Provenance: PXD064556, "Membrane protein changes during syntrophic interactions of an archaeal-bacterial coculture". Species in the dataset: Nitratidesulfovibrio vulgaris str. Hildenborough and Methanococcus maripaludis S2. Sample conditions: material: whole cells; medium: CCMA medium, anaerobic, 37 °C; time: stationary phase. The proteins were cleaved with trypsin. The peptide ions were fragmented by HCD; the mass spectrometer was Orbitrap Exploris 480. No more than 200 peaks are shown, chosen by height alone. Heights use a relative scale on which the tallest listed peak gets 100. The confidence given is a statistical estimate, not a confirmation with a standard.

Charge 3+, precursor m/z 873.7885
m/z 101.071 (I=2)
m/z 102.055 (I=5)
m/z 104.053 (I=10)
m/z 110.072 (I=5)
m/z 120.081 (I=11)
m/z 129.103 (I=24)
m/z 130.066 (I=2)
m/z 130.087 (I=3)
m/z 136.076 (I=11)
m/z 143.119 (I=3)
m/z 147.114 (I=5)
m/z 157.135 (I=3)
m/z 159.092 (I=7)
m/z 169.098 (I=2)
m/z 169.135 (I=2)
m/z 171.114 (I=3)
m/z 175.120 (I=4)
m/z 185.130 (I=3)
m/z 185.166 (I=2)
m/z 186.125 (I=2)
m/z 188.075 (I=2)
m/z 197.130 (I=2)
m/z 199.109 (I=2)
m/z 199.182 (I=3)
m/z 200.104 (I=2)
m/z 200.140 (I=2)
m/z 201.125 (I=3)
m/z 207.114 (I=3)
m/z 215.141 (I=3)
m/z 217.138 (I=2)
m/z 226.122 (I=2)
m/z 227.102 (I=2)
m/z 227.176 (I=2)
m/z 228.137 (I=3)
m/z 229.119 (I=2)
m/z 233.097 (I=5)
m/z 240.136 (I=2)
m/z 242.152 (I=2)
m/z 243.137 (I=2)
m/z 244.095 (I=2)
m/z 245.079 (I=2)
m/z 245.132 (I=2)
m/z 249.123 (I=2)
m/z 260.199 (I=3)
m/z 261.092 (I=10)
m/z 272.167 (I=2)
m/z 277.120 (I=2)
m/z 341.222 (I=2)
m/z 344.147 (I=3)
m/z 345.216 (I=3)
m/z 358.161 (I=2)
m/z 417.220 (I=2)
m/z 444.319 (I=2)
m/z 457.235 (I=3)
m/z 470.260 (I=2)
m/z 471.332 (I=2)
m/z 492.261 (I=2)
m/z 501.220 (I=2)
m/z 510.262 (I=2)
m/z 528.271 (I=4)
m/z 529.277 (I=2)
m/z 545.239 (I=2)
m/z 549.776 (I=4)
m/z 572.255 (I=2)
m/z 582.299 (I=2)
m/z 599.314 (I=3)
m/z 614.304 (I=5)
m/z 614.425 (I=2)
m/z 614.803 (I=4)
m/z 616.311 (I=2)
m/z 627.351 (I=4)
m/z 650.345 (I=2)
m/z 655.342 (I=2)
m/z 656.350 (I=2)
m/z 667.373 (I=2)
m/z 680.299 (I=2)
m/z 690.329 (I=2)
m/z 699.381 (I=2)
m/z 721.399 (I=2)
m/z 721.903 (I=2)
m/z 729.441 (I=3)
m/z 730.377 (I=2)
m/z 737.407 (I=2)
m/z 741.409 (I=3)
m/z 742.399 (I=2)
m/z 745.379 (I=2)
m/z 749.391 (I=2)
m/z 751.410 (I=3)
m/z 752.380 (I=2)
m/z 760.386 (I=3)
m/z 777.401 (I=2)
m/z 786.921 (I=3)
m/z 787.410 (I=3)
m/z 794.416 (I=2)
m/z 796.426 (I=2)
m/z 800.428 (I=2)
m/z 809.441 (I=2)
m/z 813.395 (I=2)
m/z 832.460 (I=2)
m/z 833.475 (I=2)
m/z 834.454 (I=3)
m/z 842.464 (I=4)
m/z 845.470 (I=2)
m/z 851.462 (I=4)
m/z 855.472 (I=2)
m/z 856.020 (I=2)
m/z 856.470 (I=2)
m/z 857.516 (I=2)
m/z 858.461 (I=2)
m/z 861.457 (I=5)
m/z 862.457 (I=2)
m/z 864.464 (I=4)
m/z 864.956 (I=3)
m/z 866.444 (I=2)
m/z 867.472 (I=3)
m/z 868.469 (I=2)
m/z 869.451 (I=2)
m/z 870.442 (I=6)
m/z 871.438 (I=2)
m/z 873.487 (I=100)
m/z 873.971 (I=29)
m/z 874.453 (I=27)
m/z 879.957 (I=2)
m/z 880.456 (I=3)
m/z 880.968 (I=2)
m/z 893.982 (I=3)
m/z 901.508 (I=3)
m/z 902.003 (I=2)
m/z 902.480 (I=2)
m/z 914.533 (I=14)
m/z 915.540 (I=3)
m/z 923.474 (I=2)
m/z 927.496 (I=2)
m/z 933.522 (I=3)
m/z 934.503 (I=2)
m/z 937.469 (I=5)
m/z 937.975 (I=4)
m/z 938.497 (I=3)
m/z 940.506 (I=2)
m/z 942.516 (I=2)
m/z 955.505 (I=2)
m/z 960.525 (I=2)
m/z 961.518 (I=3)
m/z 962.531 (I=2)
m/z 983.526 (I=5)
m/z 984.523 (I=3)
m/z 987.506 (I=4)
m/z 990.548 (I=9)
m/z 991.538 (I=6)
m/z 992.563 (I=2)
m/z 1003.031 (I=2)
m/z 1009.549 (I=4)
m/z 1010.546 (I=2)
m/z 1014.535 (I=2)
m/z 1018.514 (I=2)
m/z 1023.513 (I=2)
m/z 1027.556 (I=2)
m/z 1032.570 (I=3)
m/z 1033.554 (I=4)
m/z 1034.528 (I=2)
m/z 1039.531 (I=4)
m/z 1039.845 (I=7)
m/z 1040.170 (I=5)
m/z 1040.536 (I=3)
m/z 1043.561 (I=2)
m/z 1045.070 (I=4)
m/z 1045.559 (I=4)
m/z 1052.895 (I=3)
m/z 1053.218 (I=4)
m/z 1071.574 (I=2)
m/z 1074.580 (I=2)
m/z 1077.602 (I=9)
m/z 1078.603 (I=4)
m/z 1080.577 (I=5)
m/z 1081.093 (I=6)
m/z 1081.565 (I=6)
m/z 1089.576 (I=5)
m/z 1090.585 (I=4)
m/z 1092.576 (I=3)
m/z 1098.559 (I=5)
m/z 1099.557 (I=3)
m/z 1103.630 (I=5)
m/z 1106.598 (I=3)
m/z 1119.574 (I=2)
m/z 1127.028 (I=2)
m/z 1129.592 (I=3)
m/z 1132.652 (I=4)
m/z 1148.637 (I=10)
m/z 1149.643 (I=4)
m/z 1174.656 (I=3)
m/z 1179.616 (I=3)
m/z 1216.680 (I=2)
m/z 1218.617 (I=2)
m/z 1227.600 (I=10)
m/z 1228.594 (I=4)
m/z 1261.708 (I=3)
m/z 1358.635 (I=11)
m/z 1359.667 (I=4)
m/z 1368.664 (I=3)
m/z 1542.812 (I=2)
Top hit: RDELLNEIDEMIAYGQDGIALIK
Assignment confidence: high
Next best: none found
PTMs: none; Intensity explained: 25%; Cleavages seen: 16 of 22; Observed mass: 2618.344 Da; Order taken from the database: R1-L5, G18-I19, A20-L21
Peak identities: 101.071 [imm(Q)], 102.055 [imm(E)], 104.053 [imm(M)], 129.103 [y1-H2O], 130.087 [y1-NH3], 136.076 [imm(Y)], 147.114 [y1], 242.152 [internal-GIA], 249.123 [b4-NH3²⁺], 260.199 [y2], 341.222 [internal-LLN], 358.161 [internal-DEL], 444.319 [y4], 492.261 [b8²⁺], 549.776 [b9²⁺], 614.304 [b10²⁺], 614.425 [y6], 614.803 [b10²⁺ iso1], 627.351 [b5], 729.441 [y7], 741.409 [b6], 857.516 [y8], 866.444 [y16-H2O²⁺], 870.442 [b7], 871.438 [b7 iso1], 914.533 [y9], 915.540 [y9 iso1], 983.526 [b8], 984.523 [b8 iso1], 1077.602 [y10], 1078.603 [y10 iso1], 1098.559 [b9], 1099.557 [b9 iso1], 1148.637 [y11], 1149.643 [y11 iso1], 1227.600 [b10], 1228.594 [b10 iso1], 1261.708 [y12], 1358.635 [b11]